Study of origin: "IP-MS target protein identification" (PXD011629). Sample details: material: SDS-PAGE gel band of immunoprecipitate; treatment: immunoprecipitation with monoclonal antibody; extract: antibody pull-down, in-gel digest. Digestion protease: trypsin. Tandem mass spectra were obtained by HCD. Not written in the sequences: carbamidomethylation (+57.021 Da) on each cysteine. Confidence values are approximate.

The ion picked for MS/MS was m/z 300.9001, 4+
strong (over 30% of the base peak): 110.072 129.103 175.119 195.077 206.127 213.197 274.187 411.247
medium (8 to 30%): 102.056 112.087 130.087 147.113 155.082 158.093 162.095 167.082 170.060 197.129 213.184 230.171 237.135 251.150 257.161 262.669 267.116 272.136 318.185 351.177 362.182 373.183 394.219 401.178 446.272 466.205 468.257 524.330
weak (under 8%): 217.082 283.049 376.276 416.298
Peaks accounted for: {"175.119": "y1 +R", "274.187": "y2 +V", "411.247": "y3 +H", "206.127": "y3 2+", "524.330": "y4 +L", "262.669": "y4 2+", "158.093": "y1-NH3", "257.161": "y2-NH3", "394.219": "y3-NH3", "318.185": "y5-H2O 2+", "102.056": "a1", "237.135": "internal HV", "251.150": "internal LH", "272.136": "internal RD", "401.178": "internal RDE", "110.072": "Imm-H", "112.087": "Imm-R-NH3"}
Peptide: EM[Oxidation]RDELHVR
Estimated probability: 0.99
Competing matches: none
Modifications: oxidation on M2; Theoretical neutral mass: 1199.5717 Da; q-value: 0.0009; Source protein: E3 UFM1-protein ligase 1 (UFL1, O94874); Residues: 65-73; Measured neutral mass: 1199.571 Da